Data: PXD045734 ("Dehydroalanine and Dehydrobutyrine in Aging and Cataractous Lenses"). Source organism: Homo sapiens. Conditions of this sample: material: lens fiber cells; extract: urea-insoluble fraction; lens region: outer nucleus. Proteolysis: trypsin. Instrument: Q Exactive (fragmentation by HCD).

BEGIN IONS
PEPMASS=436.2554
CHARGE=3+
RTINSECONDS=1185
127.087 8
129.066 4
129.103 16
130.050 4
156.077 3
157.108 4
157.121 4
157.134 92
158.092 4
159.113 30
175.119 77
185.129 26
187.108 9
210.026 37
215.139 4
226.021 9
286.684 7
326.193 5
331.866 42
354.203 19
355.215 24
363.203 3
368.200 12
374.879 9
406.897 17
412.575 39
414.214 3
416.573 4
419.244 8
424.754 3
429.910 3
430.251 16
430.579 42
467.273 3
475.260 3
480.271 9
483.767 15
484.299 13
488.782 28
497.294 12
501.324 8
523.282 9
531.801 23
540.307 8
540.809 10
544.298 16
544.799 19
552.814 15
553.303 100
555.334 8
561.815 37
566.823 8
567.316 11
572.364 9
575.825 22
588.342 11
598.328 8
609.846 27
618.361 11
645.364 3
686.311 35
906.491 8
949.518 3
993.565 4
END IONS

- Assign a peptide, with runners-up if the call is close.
  ALEQRHAGLRR [99%]

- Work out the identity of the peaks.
  175.119 y1 | 501.324 y4 | 572.364 y5 | 286.684 y5^2 | 355.215 y6^2 | 993.565 y8 | 497.294 y8^2 | 331.866 y8^3 | 561.815 y9^2 | 374.879 y9^3 | 618.361 y10^2 | 412.575 y10^3 | 185.129 b2 | 598.328 b5 | 368.200 b6^2 | 566.823 b10^2 | 157.108 y1-H2O | 158.092 y1-NH3 | 484.299 y4-NH3 | 555.334 y5-NH3 | 424.754 y7-NH3^2 | 488.782 y8-NH3^2 | 552.814 y9-H2O^2 | 553.303 y9-NH3^2 | 609.846 y10-NH3^2 | 157.134 a2 | 430.251 prec-H2O^3 | 430.579 prec-NH3^3 | 129.066 AG internal